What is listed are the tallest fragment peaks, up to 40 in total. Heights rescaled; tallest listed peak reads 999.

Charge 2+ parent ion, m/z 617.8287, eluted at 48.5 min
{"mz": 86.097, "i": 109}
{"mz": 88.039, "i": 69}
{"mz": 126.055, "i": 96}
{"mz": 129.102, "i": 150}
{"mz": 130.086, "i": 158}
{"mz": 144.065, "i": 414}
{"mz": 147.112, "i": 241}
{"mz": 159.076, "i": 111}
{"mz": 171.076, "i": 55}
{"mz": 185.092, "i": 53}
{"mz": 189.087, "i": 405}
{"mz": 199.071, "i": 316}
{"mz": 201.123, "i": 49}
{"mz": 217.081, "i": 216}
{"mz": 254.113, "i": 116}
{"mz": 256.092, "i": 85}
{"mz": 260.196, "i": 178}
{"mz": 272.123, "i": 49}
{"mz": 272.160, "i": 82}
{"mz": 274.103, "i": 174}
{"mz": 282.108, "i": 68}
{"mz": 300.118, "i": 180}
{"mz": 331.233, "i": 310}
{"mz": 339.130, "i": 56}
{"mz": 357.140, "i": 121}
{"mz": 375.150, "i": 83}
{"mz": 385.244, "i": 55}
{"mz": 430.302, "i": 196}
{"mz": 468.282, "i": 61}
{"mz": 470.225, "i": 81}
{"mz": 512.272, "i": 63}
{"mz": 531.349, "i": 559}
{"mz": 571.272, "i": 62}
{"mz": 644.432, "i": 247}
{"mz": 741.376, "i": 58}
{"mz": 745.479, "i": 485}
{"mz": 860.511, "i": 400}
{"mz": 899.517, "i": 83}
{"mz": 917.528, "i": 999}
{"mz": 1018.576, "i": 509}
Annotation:
ion	m/z
y9	917.528
y5	531.349
y10	1018.576
y7	745.479
a2	189.087
y8	860.511
b2-18	199.071
y3	331.233
y6	644.432
y1	147.112
b2	217.081
y4	430.302
b3-18	300.118
y2	260.196
internal-TGD	274.103
y1-17	130.086
y1-18	129.102
b4-18	357.140
internal-TG	159.076
L/I immonium	86.097
internal-TGD-18	256.092
b4	375.150
y9-18	899.517
internal-TVA	272.160
a1	88.039
internal-ITVA	385.244
internal-TV	201.123
Candidates, best first:
#1 DTTGDTITVALK	near certain
Modifications: none
Theoretical neutral mass: 1233.6452 Da
Precursor error: -1.9 ppm
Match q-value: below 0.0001
Residues the ladder does not order: D1-T2

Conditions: Source organism: Schistosoma mansoni. Sample conditions: material: esophageal fragment of adult worm; time: adult, 45 days after mouse infection. The protease used was trypsin. Measured on Q Exactive HF.